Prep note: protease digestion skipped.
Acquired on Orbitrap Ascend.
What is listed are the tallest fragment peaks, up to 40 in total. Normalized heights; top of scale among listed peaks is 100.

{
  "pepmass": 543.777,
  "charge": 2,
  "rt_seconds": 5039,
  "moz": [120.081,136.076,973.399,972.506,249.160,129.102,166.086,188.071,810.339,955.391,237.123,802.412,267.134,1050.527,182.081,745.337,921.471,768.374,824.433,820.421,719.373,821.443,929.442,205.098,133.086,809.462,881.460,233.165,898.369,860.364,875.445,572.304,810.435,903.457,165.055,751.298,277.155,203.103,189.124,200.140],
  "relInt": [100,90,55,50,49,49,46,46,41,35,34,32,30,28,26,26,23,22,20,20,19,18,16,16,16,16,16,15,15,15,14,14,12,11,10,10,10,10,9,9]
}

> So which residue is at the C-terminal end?
Phenylalanine [F].

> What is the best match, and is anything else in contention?
KSNELFTTF (prob. 99%)

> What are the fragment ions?
120.081 imm. F, 166.086 y1, 802.412 b7-H2O, 267.134 y2, 921.471 b8, 820.421 b7, 719.373 b6, 572.304 b5, 903.457 b8-H2O

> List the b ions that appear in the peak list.
b5, b6, b7 and b8.

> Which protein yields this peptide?
Gamma-taxilin (TXLNG, Q9NUQ3), residues 370 to 378.

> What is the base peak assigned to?
Assignment for m/z 120.081: imm. F, i.e. the immonium ion of phenylalanine.

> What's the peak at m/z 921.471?
The peak at m/z 921.471 is the ion b8, which here means the first 8 residues (KSNELFTT), charge 1+.